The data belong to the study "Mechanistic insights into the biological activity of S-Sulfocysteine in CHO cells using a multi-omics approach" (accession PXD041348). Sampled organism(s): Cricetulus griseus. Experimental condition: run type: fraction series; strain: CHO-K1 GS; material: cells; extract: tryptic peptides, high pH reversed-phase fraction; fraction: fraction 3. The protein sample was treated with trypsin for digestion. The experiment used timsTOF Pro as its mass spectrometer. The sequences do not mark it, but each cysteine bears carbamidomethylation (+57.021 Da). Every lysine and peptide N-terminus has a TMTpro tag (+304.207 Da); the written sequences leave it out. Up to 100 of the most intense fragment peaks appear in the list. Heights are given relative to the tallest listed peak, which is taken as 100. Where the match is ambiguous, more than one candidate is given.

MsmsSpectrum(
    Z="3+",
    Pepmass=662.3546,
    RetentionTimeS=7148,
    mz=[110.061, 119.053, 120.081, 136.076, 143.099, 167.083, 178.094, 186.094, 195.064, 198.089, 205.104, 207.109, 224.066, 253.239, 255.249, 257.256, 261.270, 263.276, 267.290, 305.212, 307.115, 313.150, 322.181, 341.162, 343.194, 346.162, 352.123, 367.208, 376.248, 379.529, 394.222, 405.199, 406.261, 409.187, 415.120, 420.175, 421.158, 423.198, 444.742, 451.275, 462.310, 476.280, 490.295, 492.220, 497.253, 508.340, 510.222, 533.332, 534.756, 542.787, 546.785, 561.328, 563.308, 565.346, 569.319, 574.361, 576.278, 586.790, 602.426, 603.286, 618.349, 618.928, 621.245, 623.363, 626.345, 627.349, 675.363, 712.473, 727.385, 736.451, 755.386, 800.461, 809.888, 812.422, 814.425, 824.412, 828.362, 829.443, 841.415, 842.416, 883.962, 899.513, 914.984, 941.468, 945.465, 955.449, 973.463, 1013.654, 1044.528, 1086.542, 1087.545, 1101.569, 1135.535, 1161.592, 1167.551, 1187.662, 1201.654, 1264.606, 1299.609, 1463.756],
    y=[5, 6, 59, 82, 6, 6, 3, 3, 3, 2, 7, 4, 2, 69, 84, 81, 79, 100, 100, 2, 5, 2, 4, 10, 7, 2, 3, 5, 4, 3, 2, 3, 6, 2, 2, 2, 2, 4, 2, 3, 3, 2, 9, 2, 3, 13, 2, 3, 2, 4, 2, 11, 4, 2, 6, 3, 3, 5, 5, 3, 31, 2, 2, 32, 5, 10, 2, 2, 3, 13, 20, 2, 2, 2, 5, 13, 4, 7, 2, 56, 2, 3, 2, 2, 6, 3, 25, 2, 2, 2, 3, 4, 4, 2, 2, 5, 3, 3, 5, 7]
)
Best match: TYGESMLYLDGK, probability 0.99
PTMs: only the fixed ones
Chemical formula: C77[13C]14H143N15[15N]4O27S
Monoisotopic mass: 1984.0473 Da
Observed mass: 1984.042 Da
Residues whose order the peaks leave open: G11-K12
Peak annotations: 508.34 = y2, 623.36 = y3, 736.45 = y4, 899.51 = y5, 406.26 = b1, 569.32 = b2, 626.35 = b3, 755.39 = b4, 842.42 = b5, 973.46 = b6, 1086.54 = b7, 824.41 = b5-H2O, 955.45 = b6-H2O, 814.43 = a5, 945.47 = a6, 136.08 = imm Y, 305.21 = cleaved tag, 1087.55 = b7 iso1